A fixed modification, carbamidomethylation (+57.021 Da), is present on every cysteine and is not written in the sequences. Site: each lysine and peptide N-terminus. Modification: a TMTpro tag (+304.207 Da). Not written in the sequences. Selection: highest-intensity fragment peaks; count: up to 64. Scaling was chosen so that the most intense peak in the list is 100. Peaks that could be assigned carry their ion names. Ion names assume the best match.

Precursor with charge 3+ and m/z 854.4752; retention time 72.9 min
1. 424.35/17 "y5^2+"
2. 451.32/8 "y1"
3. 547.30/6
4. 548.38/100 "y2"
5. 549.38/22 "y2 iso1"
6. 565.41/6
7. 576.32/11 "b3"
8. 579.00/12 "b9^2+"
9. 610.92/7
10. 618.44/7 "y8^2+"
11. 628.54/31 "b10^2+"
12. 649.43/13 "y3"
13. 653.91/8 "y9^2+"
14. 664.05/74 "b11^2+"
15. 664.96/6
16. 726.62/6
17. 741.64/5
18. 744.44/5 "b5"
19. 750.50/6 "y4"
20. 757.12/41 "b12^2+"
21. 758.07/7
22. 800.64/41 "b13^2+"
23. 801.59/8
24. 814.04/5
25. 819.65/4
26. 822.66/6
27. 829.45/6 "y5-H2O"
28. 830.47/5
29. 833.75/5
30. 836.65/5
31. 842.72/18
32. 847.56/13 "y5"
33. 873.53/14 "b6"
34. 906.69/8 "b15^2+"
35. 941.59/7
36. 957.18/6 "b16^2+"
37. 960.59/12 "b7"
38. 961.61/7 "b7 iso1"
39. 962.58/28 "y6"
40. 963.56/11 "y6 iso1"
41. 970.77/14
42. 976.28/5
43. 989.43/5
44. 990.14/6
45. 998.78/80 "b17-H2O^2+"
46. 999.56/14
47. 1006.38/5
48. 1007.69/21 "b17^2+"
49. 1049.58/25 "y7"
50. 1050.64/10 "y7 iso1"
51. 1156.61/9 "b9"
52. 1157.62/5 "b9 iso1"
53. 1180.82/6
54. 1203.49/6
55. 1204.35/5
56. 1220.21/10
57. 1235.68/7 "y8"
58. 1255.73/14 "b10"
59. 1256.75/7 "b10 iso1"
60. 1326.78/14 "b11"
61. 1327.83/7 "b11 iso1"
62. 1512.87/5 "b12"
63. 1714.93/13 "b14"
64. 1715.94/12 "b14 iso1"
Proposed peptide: ALSPAESPVVAWSDPTTPK
How sure: high
Alternative assignments: -
Modifications: only the fixed ones | Error: +0.1 ppm | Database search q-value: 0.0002 | Protein match: Cyclic nucleotide-gated channel beta-1 (CNGB1, Q14028) | Position in protein: 527-545 | Residues whose order the peaks leave open: A1-S3, P4-A5, P8-V9

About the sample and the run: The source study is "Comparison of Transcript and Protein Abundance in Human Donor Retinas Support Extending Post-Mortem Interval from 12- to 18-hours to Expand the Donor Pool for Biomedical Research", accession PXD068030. The sample was obtained from Homo sapiens. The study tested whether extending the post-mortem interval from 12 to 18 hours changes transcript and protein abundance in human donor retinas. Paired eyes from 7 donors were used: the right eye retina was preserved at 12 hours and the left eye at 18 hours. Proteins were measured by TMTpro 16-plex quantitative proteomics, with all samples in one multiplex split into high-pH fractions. Experimental condition: material: retina (macular punch inferior to fovea); mixed in multiplex: post-mortem interval 12 h and 18 h, 7 donors; fraction: high pH fraction 29% acetonitrile. Enzyme used for proteolysis: trypsin. The peptide ions were fragmented by CID; the mass spectrometer was Orbitrap Eclipse. MS2 resolution: low (0.5 m/z tolerance).